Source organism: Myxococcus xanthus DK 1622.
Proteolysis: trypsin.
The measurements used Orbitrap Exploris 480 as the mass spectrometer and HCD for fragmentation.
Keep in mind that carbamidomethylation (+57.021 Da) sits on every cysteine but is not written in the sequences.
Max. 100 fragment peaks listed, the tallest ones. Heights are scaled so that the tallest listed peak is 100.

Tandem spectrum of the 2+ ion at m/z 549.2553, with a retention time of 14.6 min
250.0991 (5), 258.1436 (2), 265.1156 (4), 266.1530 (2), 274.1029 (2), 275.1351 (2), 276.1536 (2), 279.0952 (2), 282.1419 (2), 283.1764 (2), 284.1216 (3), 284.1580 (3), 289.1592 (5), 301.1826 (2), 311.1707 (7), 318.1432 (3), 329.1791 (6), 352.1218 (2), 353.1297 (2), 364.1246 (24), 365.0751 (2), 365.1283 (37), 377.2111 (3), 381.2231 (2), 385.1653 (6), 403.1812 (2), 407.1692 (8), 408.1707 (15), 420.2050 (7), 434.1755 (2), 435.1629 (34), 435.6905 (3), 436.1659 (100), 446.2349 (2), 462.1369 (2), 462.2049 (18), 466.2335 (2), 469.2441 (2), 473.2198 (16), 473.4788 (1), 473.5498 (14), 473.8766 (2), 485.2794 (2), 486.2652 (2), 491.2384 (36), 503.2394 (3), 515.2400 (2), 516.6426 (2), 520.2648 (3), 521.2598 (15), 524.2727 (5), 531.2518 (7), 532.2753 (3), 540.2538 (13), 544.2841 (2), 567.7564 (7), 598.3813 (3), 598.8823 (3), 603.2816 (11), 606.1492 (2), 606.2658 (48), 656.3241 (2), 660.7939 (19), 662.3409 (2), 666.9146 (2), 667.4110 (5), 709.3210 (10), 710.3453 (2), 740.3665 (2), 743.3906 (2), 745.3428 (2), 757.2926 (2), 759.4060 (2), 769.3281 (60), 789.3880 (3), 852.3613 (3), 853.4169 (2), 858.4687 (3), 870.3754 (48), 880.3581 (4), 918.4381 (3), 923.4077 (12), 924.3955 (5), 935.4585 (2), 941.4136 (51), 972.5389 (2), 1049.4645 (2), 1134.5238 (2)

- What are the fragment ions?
  289.1592 y2 +NR, 420.2050 y3 +M, 491.2384 y4 +A, 606.2658 y5 +D, 769.3281 y6 +Y, 385.1653 y6 2+, 870.3754 y7 +T, 435.6905 y7 2+, 941.4136 y8 +A, 329.1791 b4, 403.1812 y3-NH3, 852.3613 y7-H2O, 924.3955 y8-NH3, 462.2049 y8-H2O 2+, 311.1707 b4-H2O, 540.2538 prec-H2O 2+, 265.1156 internal TY, 279.0952 internal YD

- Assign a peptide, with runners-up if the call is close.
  {"GVATYDAMNR": "near certain"}

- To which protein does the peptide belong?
  Peptidase, M4 (Thermolysin) family (MXAN_2754, Q1D8Q2), residues 436 to 445.

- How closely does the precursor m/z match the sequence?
  The calculated m/z equals 549.2558; accordingly, the error equals -1.0 ppm.